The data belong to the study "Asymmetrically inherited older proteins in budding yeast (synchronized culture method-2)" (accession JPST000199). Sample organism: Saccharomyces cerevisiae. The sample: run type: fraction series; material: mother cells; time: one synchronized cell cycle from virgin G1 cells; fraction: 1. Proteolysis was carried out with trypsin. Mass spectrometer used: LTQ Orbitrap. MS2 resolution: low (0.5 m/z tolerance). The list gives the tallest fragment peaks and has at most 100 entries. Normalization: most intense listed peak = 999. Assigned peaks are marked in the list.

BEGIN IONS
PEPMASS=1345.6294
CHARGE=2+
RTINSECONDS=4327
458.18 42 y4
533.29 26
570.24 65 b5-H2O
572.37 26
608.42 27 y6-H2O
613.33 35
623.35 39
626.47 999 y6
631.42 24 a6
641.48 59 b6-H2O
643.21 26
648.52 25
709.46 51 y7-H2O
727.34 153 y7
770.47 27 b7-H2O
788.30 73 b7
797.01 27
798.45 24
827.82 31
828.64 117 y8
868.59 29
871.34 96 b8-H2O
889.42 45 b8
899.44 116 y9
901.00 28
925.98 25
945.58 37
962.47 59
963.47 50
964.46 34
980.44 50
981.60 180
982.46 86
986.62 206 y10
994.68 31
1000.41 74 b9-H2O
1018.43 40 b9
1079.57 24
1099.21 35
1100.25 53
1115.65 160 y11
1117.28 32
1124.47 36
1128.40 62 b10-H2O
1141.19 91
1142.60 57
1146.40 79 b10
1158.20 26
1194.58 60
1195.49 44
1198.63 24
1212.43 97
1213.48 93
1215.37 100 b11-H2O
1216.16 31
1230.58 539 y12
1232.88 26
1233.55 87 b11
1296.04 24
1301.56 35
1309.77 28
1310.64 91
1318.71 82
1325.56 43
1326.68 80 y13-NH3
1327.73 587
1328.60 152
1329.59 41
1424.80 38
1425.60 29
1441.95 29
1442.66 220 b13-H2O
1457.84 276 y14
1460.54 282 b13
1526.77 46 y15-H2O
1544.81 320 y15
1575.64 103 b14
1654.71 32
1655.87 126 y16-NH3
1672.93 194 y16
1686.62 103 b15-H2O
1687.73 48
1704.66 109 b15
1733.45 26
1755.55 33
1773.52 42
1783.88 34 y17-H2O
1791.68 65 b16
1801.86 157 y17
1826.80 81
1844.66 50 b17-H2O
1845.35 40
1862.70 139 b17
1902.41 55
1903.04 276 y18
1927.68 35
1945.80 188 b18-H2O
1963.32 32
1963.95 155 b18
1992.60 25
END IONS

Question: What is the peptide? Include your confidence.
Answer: EETEVAETEQSNIDESATTPAIPTK [0.99]

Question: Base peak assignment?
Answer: m/z 626.47 is y6: the last 6 residues (PAIPTK), charge 1+.

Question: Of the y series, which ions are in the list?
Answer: y4, y6, y7, y8, y9, y10, y11, y12, y14, y15, y16, y17 and y18.